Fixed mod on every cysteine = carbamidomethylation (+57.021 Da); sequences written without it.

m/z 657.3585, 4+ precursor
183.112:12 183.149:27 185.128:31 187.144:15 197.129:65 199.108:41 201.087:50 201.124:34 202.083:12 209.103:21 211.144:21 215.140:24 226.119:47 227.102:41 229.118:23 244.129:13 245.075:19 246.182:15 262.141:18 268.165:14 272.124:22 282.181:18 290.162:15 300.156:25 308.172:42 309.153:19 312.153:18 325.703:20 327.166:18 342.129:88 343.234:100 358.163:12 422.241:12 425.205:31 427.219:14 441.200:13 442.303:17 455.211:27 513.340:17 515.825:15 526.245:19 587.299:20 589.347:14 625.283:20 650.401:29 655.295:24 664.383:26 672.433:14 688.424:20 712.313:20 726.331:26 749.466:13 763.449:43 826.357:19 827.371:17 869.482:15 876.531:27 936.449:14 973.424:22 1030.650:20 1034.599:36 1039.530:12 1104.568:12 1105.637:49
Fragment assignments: 246.182 (y2), 343.234 (y3), 442.303 (y4), 513.340 (y5), 650.401 (y6), 325.703 (y6(2+)), 749.466 (y7), 1030.650 (y10), 515.825 (y10(2+)), 197.129 (b2), 441.200 (b4), 1039.530 (b10), 268.165 (AVP internal), 272.124 (AEA internal), 282.181 (PAI internal), 300.156 (DLA internal), 308.172 (VHA internal), 342.129 (PED internal), 358.163 (EDL internal), 455.211 (PEDL internal), 589.347 (PAIVHA internal), 655.295 (PEDLAE internal)
Top candidate: VPEDLAEAITDNKEAPAIVHAVPVK, probable, 90%
Formula: C117H192N30O38 | Calculated mass: 2625.4014 Da | Error: +1.3 ppm | Share of listed intensity explained: 38% | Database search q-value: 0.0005

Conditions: The proteins had been digested by trypsin. Fragmentation | HCD.